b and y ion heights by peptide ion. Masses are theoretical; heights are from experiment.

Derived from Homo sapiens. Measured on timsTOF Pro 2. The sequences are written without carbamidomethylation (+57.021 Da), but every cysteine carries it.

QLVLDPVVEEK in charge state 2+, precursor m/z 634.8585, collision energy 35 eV
700.388 , 999 (y6)
504.266 , 568 (y4)
242.150 , 565 (b2)
276.155 , 492 (y2)
815.415 , 443 (y7)
405.198 , 385 (y3)
341.218 , 339 (b3)
603.335 , 324 (y5)
928.499 , 281 (y8)
1027.567 , 244 (y9)

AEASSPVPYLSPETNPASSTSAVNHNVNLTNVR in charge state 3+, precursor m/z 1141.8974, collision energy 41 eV
1161.575 , 999 (y22++)
1205.091 , 993 (y23++)
902.425 , 949 (b9)
1261.633 , 912 (y24++)
642.309 , 799 (b7)
359.156 , 768 (b4)
446.188 , 637 (b5)
1391.691 , 518 (y26++)
1102.542 , 512 (b11)

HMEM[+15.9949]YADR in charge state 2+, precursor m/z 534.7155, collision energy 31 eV
779.285 , 999 (b6)
269.107 , 802 (b2)
708.248 , 730 (b5)
524.246 , 690 (y4)
671.282 , 585 (y5)
545.185 , 572 (b4)
398.149 , 559 (b3)
800.324 , 552 (y6)
931.365 , 552 (y7)
894.312 , 506 (b7)

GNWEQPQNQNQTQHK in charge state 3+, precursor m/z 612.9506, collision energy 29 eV
740.350 , 999 (y12++)
675.829 , 965 (y11++)
611.800 , 714 (y10++)
641.337 , 614 (y5)
833.390 , 569 (y13++)
358.151 , 502 (b3)
1222.592 , 268 (y10)

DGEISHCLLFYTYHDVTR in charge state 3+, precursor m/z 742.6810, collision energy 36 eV
490.262 , 999 (y4)
601.285 , 731 (y9++)
527.751 , 668 (y8++)
314.164 , 624 (y5++)
513.240 , 606 (b9++)
627.321 , 602 (y5)
586.774 , 591 (b10++)
1026.462 , 573 (b17++)
639.273 , 562 (b6)
862.914 , 555 (y13++)
446.220 , 521 (y7++)
794.385 , 463 (y12++)
891.432 , 463 (y7)
1054.495 , 459 (y8)
1027.494 , 441 (y16++)
906.430 , 422 (y14++)
302.098 , 397 (b3)
375.235 , 367 (y3)
502.214 , 360 (b5)
1025.472 , 250 (b9)
1172.541 , 250 (b10)
912.388 , 246 (b8)
790.384 , 224 (y6)
799.304 , 180 (b7)
1201.564 , 154 (y9)

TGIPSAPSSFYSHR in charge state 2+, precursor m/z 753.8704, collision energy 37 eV
980.458 , 999 (y8)
399.210 , 936 (y3)
1235.580 , 816 (y11)
527.282 , 676 (b6)
1138.528 , 563 (y10)
883.406 , 500 (y7)
1051.496 , 436 (y9)
709.342 , 422 (y5)

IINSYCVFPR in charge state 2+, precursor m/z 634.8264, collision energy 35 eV
272.172 , 999 (y2)
419.240 , 824 (y3)
1042.477 , 734 (y8)
678.339 , 680 (y5)
341.218 , 662 (b3)
928.435 , 475 (y7)
841.403 , 439 (y6)
1155.562 , 391 (y9)

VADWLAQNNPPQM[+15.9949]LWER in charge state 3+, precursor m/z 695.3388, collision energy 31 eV
536.766 , 999 (y8++)
488.239 , 473 (y7++)
585.303 , 463 (b5)
650.809 , 358 (y10++)
898.442 , 337 (b8)
878.419 , 300 (y6)
472.219 , 295 (b4)
1012.485 , 253 (b9)
750.360 , 245 (y5)
656.340 , 241 (b6)
750.357 , 226 (y12++)
1072.524 , 212 (y8)
1300.610 , 212 (y10)
784.399 , 197 (b7)
975.472 , 191 (y7)
1186.567 , 191 (y9)
304.162 , 172 (y2)
603.325 , 138 (y4)
490.241 , 101 (y3)

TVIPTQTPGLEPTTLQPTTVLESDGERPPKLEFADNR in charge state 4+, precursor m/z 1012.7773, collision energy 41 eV
1250.127 , 999 (y22++)
986.990 , 907 (y17++)
764.897 , 661 (y13++)
314.207 , 625 (b3)
741.414 , 599 (b7)
1186.098 , 589 (y21++)
289.162 , 522 (y2)
1008.572 , 461 (b10)
640.366 , 143 (b6)

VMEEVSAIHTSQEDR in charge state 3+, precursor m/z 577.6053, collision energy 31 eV
572.273 , 999 (y10++)
360.159 , 835 (b3)
735.327 , 755 (y6)
872.386 , 711 (y7)
750.850 , 613 (y13++)
1056.507 , 537 (y9)
436.696 , 519 (y7++)
686.329 , 476 (y12++)
1143.539 , 469 (y10)
816.370 , 441 (y14++)
621.807 , 396 (y11++)
419.188 , 389 (y3)
528.757 , 389 (y9++)
985.470 , 384 (y8)
634.279 , 338 (y5)
493.239 , 322 (y8++)
859.423 , 293 (b8)
1371.650 , 235 (y12)
489.201 , 85 (b4)
547.247 , 75 (y4)
290.146 , 23 (y2)

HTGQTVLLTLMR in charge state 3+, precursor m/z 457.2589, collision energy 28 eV
633.375 , 999 (y5)
746.459 , 891 (y6)
419.243 , 870 (y3)
424.194 , 726 (b4)
520.291 , 618 (y4)
624.310 , 446 (b6)

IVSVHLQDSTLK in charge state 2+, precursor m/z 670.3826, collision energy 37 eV
941.505 , 999 (y8)
892.489 , 562 (b8)
448.277 , 554 (y4)
1193.652 , 490 (b11)
536.319 , 477 (b5)
691.362 , 468 (y6)
300.192 , 459 (b3)
1127.605 , 454 (y10)
777.462 , 419 (b7)
563.304 , 414 (y5)
399.260 , 369 (b4)
1080.568 , 310 (b10)
804.446 , 225 (y7)
649.403 , 171 (b6)

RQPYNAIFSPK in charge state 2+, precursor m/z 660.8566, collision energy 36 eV
659.326 , 999 (b5)
843.447 , 925 (b7)
939.493 , 882 (y8)
1036.546 , 766 (y9)
990.516 , 723 (b8)
331.198 , 521 (y3)
1174.600 , 392 (b10)

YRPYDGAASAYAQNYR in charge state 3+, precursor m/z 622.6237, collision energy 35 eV
651.321 , 999 (y5)
823.373 , 979 (b7)
894.410 , 662 (b8)
752.336 , 636 (b6)
814.384 , 575 (y6)
580.284 , 549 (y4)
447.709 , 542 (b8++)
580.288 , 506 (b4)
338.182 , 361 (y2)
643.792 , 348 (y12++)
608.275 , 308 (b11++)
972.453 , 306 (y8)
1215.543 , 297 (b11)
885.421 , 254 (y7)
1052.480 , 236 (b10)
526.743 , 230 (b10++)
695.315 , 219 (b5)
1043.490 , 212 (y9)
320.172 , 190 (b2)
1171.549 , 165 (y11)
981.442 , 161 (b9)
452.225 , 145 (y3)
491.225 , 134 (b9++)